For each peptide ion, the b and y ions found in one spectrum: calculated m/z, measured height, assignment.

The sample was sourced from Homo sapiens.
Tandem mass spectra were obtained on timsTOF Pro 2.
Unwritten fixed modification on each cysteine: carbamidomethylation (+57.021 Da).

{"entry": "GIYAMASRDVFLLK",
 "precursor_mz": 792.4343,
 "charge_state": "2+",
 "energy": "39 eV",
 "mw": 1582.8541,
 "peaks": [[260.197, 30, "y2"], [334.176, 30, "b3"], [373.281, 100, "y3"], [405.213, 33, "b4"], [520.349, 29, "y4"], [619.418, 52, "y5"], [965.451, 23, "b9"], [977.578, 36, "y8"], [1048.615, 59, "y9"], [1064.519, 37, "b10"], [1179.655, 24, "y10"], [1211.588, 34, "b11"], [1250.693, 36, "y11"], [1324.672, 18, "b12"]]}

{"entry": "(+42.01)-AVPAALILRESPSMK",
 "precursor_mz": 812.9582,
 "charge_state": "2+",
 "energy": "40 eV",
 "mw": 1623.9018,
 "peaks": [[365.185, 95, "y3"], [381.213, 92, "b4"], [452.250, 32, "b5"], [462.238, 50, "y4"], [549.270, 45, "y5"], [565.334, 87, "b6"], [678.313, 100, "y6"], [834.414, 75, "y7"], [947.498, 9, "y8"], [1060.582, 50, "y9"], [1163.678, 63, "b11"], [1173.666, 43, "y10"], [1244.703, 54, "y11"], [1412.793, 67, "y13"]]}

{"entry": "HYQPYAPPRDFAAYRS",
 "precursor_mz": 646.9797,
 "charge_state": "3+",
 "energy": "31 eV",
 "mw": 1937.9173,
 "peaks": [[301.130, 77, "b2"], [429.188, 44, "b3"], [429.201, 67, "b7++"], [555.778, 87, "b9++"], [590.299, 74, "y10++"], [625.817, 43, "y11++"], [686.825, 45, "b11++"], [755.875, 82, "y13++"], [757.862, 75, "b13++"], [760.341, 59, "b6"], [819.905, 100, "y14++"], [901.436, 66, "y15++"]]}

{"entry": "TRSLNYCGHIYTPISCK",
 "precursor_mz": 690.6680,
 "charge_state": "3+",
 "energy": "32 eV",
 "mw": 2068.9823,
 "peaks": [[307.143, 65, "y2"], [394.175, 69, "y3"], [545.248, 100, "b9++"], [559.787, 55, "y9++"], [572.315, 58, "b5"], [588.298, 73, "y10++"], [601.790, 63, "b10++"], [604.312, 76, "y5"], [683.322, 47, "b11++"], [705.360, 80, "y6"], [733.846, 62, "b12++"], [735.378, 22, "b6"], [868.423, 53, "y7"], [895.409, 22, "b7"], [952.431, 77, "b8"], [981.507, 15, "y8"], [1118.566, 52, "y9"], [1175.588, 12, "y10"]]}

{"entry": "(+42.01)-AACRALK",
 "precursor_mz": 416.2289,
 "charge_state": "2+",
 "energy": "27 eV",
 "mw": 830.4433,
 "peaks": [[487.335, 92, "y4"], [501.224, 100, "b4"], [572.261, 67, "b5"], [647.366, 83, "y5"], [685.345, 77, "b6"], [718.403, 54, "y6"]]}

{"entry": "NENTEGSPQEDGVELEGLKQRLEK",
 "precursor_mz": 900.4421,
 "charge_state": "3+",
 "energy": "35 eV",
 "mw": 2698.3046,
 "peaks": [[244.093, 82, "b2"], [358.136, 85, "b3"], [588.226, 32, "b5"], [732.279, 38, "b7"], [971.600, 44, "y8"], [984.523, 100, "y17++"], [1028.039, 40, "y18++"], [1056.550, 83, "y19++"], [1121.072, 52, "y20++"], [1171.595, 51, "y21++"], [1228.617, 48, "y22++"]]}

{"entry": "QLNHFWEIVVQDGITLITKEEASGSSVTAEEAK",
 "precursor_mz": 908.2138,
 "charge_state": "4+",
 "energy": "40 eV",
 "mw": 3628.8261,
 "peaks": [[218.150, 21, "y2"], [347.193, 19, "y3"], [413.703, 40, "b6++"], [417.714, 24, "y8++"], [461.230, 29, "y9++"], [476.235, 55, "y4"], [478.225, 35, "b7++"], [489.741, 33, "y10++"], [493.252, 24, "b4"], [533.257, 29, "y11++"], [534.767, 88, "b8++"], [547.272, 35, "y5"], [568.775, 36, "y12++"], [584.301, 100, "b9++"], [633.296, 41, "y13++"], [633.835, 81, "b10++"], [640.320, 24, "b5"], [648.320, 50, "y6"], [697.818, 2, "y14++"], [697.864, 20, "b11++"], [747.388, 35, "y7"], [755.378, 26, "b12++"], [761.865, 28, "y15++"], [783.889, 49, "b13++"], [812.389, 31, "y16++"], [826.399, 36, "b6"], [834.420, 44, "y8"], [840.431, 16, "b14++"], [868.931, 38, "y17++"], [890.954, 26, "b15++"], [921.452, 34, "y9"], [925.473, 30, "y18++"], [947.497, 31, "b16++"], [955.442, 37, "b7"], [975.997, 82, "y19++"], [978.474, 40, "y10"], [1004.039, 28, "b17++"], [1032.539, 19, "y20++"], [1054.562, 36, "b18++"], [1061.050, 21, "y21++"], [1065.506, 44, "y11"], [1068.526, 53, "b8"], [1118.563, 91, "y22++"], [1136.543, 19, "y12"], [1167.595, 73, "b9"], [1182.592, 53, "y23++"], [1183.131, 11, "b20++"], [1232.127, 39, "y24++"], [1247.652, 22, "b21++"], [1265.586, 22, "y13"], [1266.663, 37, "b10"], [1281.661, 23, "y25++"], [1283.171, 27, "b22++"], [1394.628, 15, "y14"], [1394.722, 14, "b11"], [1402.724, 24, "y27++"], [1509.749, 11, "b12"], [1522.723, 13, "y15"], [1566.770, 17, "b13"], [1623.771, 9, "y16"]]}

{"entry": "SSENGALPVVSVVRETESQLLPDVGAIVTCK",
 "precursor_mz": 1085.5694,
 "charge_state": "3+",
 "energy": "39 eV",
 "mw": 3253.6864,
 "peaks": [[408.191, 51, "y3"], [475.178, 7, "b5"], [507.260, 57, "y4"], [546.215, 60, "b6"], [586.821, 72, "y11++"], [659.299, 89, "b7"], [748.402, 52, "y7"], [847.471, 42, "y8"], [954.489, 65, "b10"], [962.498, 57, "y9"], [985.495, 99, "b19++"], [1008.525, 7, "y18++"], [1042.037, 63, "b20++"], [1059.550, 67, "y10"], [1098.579, 37, "b21++"], [1151.110, 100, "y21++"], [1172.634, 61, "y11"], [1204.619, 64, "b23++"], [1250.178, 60, "y23++"], [1298.704, 63, "y24++"], [1355.246, 54, "y25++"], [1500.809, 48, "y14"], [1524.802, 43, "b15"], [1540.818, 70, "y29++"], [1625.849, 17, "b16"]]}

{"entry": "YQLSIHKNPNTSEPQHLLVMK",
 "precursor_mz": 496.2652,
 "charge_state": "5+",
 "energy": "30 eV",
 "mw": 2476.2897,
 "peaks": [[278.153, 63, "y2"], [292.129, 52, "b2"], [370.728, 100, "y6++"], [377.222, 31, "y3"], [405.213, 20, "b3"], [490.306, 51, "y4"], [541.293, 32, "b9++"], [603.390, 31, "y5"], [641.845, 47, "y11++"], [692.354, 57, "b12++"], [740.449, 29, "y6"], [742.388, 36, "b6"], [804.414, 34, "y14++"], [868.462, 46, "y15++"], [868.507, 15, "y7"], [870.483, 56, "b7"], [965.560, 36, "y8"], [1094.603, 13, "y9"], [1181.635, 21, "y10"], [1195.622, 45, "b10"], [1282.682, 28, "y11"]]}

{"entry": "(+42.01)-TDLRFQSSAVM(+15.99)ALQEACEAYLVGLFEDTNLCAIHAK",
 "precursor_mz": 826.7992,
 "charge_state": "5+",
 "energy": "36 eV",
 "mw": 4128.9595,
 "peaks": [[338.177, 28, "b5++"], [355.209, 100, "y3"], [468.293, 50, "y4"], [539.330, 39, "y5"], [571.785, 41, "y10++"], [683.327, 38, "b12++"], [699.361, 22, "y6"], [709.840, 22, "y12++"], [766.382, 46, "y13++"], [794.893, 62, "y14++"], [803.405, 43, "b6"], [812.445, 18, "y7"], [844.427, 78, "y15++"], [890.437, 17, "b7"], [900.969, 28, "y16++"], [926.488, 30, "y8"], [977.469, 34, "b8"], [982.501, 62, "y17++"], [1018.020, 39, "y18++"], [1027.535, 27, "y9"], [1082.541, 37, "y19++"], [1142.562, 4, "y10"], [1147.574, 66, "b10"], [1162.556, 50, "y20++"], [1271.601, 20, "b22++"], [1271.605, 18, "y11"], [1418.673, 22, "y12"], [1418.686, 22, "y25++"]]}

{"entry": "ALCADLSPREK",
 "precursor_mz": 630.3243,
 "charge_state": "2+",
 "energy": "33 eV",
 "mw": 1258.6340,
 "peaks": [[345.159, 29, "b3"], [529.309, 30, "y4"], [531.223, 46, "b5"], [616.341, 100, "y5"], [729.425, 47, "y6"], [731.339, 20, "b7"], [844.452, 23, "y7"], [915.489, 48, "y8"], [1075.520, 32, "y9"], [1113.536, 13, "b10"]]}

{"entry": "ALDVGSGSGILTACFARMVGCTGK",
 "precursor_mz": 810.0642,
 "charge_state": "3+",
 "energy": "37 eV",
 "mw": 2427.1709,
 "peaks": [[300.155, 42, "b3"], [399.224, 22, "b4"], [456.245, 17, "b5"], [522.234, 22, "y5"], [543.277, 29, "b6"], [563.778, 39, "y10++"], [600.299, 46, "b7"], [621.302, 14, "y6"], [679.312, 29, "y12++"], [687.331, 21, "b8"], [729.836, 58, "y13++"], [744.352, 16, "b9"], [786.378, 24, "y14++"], [857.436, 16, "b10"], [871.431, 21, "y16++"], [908.444, 24, "y8"], [914.947, 25, "y17++"], [943.458, 24, "y18++"], [986.974, 24, "y19++"], [1015.484, 100, "y20++"], [1065.019, 25, "y21++"], [1071.568, 30, "b12"], [1122.532, 70, "y22++"], [1126.550, 20, "y10"], [1142.605, 23, "b13"], [1302.636, 6, "b14"], [1676.843, 9, "b17"]]}